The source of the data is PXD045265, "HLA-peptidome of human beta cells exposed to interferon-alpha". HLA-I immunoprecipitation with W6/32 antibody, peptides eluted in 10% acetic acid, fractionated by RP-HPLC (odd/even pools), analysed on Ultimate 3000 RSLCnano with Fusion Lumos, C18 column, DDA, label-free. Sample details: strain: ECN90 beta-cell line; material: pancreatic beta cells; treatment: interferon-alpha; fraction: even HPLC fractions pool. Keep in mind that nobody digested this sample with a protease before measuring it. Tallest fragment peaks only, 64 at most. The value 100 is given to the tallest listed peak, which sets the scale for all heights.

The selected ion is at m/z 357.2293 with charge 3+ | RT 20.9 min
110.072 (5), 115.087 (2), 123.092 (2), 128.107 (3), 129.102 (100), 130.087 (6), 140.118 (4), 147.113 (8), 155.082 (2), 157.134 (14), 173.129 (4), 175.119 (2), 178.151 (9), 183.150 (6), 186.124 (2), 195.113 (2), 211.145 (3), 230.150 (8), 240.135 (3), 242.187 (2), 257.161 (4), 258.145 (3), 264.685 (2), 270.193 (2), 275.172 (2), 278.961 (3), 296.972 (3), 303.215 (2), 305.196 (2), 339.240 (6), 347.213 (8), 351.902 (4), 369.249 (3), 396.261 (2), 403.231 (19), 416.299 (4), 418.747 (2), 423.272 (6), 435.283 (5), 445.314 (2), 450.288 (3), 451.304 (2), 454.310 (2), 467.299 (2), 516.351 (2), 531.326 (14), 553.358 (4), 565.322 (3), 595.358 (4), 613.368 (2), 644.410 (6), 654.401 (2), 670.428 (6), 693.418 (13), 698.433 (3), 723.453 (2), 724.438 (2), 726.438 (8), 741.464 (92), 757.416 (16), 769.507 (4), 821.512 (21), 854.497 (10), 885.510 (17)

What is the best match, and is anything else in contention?
VTKPIKGAQK
Posterior probability: 0.99
Lower-ranked matches: n/a

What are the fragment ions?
{"y1": 147.113, "y2": 275.172, "y4": 403.231, "y5": 531.326, "y6": 644.410, "y7": 741.464, "y8++": 435.283, "y1-H2O": 129.102, "y1-NH3": 130.087, "y2-H2O": 257.161, "y2-NH3": 258.145, "y7-NH3": 724.438, "a2": 173.129, "internal-KPI": 339.240, "internal-PIKG": 396.261, "internal-PIKGA": 467.299, "internal-PIKGAQ": 595.358}